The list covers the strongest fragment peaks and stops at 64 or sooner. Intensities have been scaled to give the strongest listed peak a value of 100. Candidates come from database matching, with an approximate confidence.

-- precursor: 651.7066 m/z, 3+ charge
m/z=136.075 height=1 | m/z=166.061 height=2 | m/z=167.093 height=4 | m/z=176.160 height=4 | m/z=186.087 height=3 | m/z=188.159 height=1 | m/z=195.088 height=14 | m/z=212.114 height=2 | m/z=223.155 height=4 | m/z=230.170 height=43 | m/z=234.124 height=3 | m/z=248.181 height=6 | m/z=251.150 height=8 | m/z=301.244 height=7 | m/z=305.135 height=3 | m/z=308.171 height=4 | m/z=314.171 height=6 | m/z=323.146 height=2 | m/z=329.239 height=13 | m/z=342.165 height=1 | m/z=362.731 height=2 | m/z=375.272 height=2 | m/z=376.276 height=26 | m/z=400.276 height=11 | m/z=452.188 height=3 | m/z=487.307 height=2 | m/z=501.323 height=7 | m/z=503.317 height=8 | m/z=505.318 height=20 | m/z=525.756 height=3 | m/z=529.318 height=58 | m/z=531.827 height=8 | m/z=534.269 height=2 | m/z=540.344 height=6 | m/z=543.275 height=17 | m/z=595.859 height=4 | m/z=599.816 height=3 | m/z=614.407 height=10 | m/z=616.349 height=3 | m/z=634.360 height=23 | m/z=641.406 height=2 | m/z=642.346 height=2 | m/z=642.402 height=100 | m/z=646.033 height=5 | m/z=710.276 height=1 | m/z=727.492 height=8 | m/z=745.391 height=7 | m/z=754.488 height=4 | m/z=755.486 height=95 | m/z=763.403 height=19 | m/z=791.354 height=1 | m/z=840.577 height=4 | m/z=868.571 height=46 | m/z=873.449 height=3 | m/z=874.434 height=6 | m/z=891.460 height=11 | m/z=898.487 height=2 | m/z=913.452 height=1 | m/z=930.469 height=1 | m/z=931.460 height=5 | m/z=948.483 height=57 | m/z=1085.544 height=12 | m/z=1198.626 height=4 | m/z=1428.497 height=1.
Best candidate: (tmt)-VAELILHGQEEEK(tmt)
Confidence: secure
Chemical formula: C81[13C]8H147N19[15N]2O27; Monoisotopic mass: 1952.0984 Da; Cleavages seen: 12 of 12; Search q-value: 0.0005; Organism: Homo sapiens
Interpreted peaks: b4 (642.402), b5 (755.486), b3 (529.318), y6 (948.483), b6 (868.571), cleaved tag (230.170), y1 (376.276), y3 (634.360), y2 (505.318), y4 (763.403), y7^2 (543.275), internal-HG (195.088), b1 (329.239), y7 (1085.544), b2 (400.276), y5 (891.460), a4 (614.407), a5 (727.492), b8^2 (531.827), b7^2 (503.317), internal-LH (251.150), a1 (301.244), a3 (501.323), y4-H2O (745.391), y5-NH3 (874.434), internal-AEL (314.171), prec-NH3^3 (646.033), y6-NH3 (931.460), y8 (1198.626), internal-LH-CO (223.155), b9^2 (595.859), internal-HG-CO (167.093), a6 (840.577), internal-LHG (308.171), y3-H2O (616.349), y8^2 (599.816), internal-GQ (186.087), internal-HGQE (452.188), y5-H2O (873.449), y2-H2O (487.307), internal-HGQ (323.146), y7-H2O^2 (534.269), y6-H2O (930.469)

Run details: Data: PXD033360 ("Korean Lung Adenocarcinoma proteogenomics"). Sample organism: Homo sapiens. Experimental condition: material: lung tissue; clinical group: never-smoker lung adenocarcinoma without EGFR or ALK alteration; extract: tryptic peptides, high-pH reversed-phase fraction, global proteome; fraction: 13. enzyme=trypsin. Acquired on Q Exactive with HCD.